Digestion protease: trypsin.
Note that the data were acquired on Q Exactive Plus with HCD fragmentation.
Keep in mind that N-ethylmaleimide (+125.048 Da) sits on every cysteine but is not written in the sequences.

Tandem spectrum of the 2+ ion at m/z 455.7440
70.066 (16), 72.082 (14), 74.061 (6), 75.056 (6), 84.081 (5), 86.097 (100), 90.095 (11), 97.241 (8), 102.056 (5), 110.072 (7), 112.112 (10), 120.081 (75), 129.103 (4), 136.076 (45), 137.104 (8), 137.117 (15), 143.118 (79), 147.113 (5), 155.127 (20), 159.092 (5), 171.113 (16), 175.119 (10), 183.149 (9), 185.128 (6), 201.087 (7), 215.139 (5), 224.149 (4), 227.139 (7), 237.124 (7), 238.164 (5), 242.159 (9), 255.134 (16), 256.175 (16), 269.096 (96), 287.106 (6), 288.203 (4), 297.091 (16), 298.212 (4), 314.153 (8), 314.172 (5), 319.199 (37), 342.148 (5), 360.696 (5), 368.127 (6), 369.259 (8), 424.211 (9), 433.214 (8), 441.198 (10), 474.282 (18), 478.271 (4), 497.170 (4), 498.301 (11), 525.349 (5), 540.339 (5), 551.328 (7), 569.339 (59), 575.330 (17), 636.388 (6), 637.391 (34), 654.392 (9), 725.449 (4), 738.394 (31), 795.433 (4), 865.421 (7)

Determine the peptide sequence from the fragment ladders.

The neutral mass calculated from the precursor m/z 455.7440 and charge 2+ is 909.473 Da.

We read the y series from the C-terminus, starting from water plus a proton (19.018):
y1 155.127: +136.109 = K(+8.01)
y2 256.175: +101.048 = T
y3 369.259: +113.084 = L/I
y4 498.301: +129.042 = E
y5 569.339: +71.038 = A
From: last y ion; to: whole peptide (MH+); difference: 341.14 = a gap, perhaps C(+125.05) + L/I

So far the sequence reads <gap 341.14>AELTK[+8.0142], with masses in place of the unread parts. Each L may be isoleucine.

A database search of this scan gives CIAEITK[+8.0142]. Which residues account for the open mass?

341.14 = C[+125.0477]I (calculated 341.141)
Whole peptide: calculated 909.472 Da, measured 909.473.

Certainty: 99%
Peak labels:
86.097	imm(L/I)
569.339	y5+
155.127	y1+
256.175	y2+
137.117	y1-H2O+
498.301	y4+
369.259	y3+
314.153	a2+
551.328	y5-H2O+
74.061	imm(T)
102.056	imm(E)
238.164	y2-H2O+
314.172	internal IAE
342.148	b2+